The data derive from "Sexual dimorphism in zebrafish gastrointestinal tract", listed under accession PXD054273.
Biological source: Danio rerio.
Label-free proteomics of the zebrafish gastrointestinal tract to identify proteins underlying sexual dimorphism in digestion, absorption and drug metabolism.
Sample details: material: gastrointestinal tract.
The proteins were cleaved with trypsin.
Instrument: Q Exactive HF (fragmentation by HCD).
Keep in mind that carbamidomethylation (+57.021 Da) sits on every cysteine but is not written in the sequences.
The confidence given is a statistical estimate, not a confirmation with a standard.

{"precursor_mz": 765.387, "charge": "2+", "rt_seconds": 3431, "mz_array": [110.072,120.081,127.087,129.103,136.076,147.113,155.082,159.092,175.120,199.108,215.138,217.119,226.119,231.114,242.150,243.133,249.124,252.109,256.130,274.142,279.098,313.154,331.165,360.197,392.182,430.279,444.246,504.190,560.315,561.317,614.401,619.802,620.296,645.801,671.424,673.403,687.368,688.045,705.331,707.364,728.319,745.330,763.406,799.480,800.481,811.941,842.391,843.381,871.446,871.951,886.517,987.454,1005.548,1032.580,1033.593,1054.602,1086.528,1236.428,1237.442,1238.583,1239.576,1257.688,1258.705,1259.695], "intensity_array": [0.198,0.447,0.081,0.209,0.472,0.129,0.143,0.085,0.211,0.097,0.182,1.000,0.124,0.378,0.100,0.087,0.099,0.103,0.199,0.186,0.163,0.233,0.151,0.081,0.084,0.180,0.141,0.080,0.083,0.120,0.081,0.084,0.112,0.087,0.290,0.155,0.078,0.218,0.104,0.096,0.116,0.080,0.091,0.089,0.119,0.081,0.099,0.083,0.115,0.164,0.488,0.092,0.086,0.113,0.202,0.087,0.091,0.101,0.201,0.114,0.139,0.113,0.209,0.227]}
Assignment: LQTCNQLEVLGGPT
Confidence in the match: confident, 99%
PTMs: only the fixed ones
Calculated monoisotopic mass: 1528.7555 Da
Bonds covered: 7 of 13
Protein's organism: Danio rerio
Observed mass: 1528.759 Da
Order not shown by the fragments: L1-Q2, T3-Q6, L7-E8, P13-T14
Labelled peaks: 217.119 (y2); 313.154 (y4-H2O); 256.130 (y3-H2O); 274.142 (y3); 331.165 (y4); 444.246 (y5); 242.150 (b2); 199.108 (y2-H2O); 987.454 (b8); 1086.528 (b9); 745.330 (b6); 504.190 (int. QTCN)